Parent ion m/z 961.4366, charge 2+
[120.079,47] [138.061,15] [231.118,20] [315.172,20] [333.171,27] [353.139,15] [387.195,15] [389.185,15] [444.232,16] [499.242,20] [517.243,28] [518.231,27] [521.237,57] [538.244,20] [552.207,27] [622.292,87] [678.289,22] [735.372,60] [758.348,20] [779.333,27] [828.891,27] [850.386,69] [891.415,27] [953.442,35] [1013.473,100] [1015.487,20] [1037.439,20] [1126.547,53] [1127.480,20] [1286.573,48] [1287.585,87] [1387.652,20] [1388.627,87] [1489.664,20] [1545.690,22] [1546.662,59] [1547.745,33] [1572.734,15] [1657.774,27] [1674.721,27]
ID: FTQGTTC[Carbamidomethyl]LYDITGMEGK
ID confidence: 0.99
Close rivals: -
Modifications: carbamidomethylation on C7
Molecular formula: C82H128N20O29S2
Theoretical neutral mass: 1920.8598 Da
Protein match: CUB domain-containing protein (D915_006522, A0A4E0R7B9)
Taxon: Fasciola hepatica
Order taken from the database: F1-Q3, G4-T6, G13-M14, E15-K17
Annotated peaks: [(333.171, "y3+"), (521.237, "y5+"), (622.292, "y6+"), (735.372, "y7+"), (850.386, "y8+"), (1013.473, "y9+"), (1126.547, "y10+"), (1286.573, "y11+"), (1545.690, "y14+"), (315.172, "y3-H2O+"), (517.243, "b5-H2O+"), (518.231, "b5-NH3+"), (891.415, "b8-H2O+"), (552.207, "int C[Carbamidomethyl]LYD"), (120.079, "immonium F")]

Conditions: The specimen is from Fasciola hepatica. Experimental condition: material: extracellular vesicles from excretory-secretory products; time: adult stage, 5 h culture; extract: gravity flow dialysis isolation. The proteins underwent trypsin digestion.